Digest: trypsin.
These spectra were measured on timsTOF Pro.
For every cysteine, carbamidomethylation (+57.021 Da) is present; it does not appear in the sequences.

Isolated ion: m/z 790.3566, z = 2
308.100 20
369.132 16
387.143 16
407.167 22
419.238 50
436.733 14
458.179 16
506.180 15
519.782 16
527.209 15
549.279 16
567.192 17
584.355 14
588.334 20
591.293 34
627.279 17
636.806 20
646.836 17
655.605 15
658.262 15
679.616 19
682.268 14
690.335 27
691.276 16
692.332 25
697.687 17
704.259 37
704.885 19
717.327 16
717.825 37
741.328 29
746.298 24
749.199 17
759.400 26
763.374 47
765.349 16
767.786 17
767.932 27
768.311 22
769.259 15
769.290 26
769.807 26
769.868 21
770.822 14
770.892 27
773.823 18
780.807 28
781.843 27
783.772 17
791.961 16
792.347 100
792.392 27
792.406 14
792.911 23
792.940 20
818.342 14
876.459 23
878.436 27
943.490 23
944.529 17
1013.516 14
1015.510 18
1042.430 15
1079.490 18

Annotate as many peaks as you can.
y3 419.238, y7 763.374, b5 704.259, y5 591.293, prec-NH3(2+) 781.843, y6 692.332, y8 876.459, b3 407.167, y11(2+) 636.806, b2 308.100, b4 567.192, y9 1013.516

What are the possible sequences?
{"FCVCHLATGDMLR": "99%"}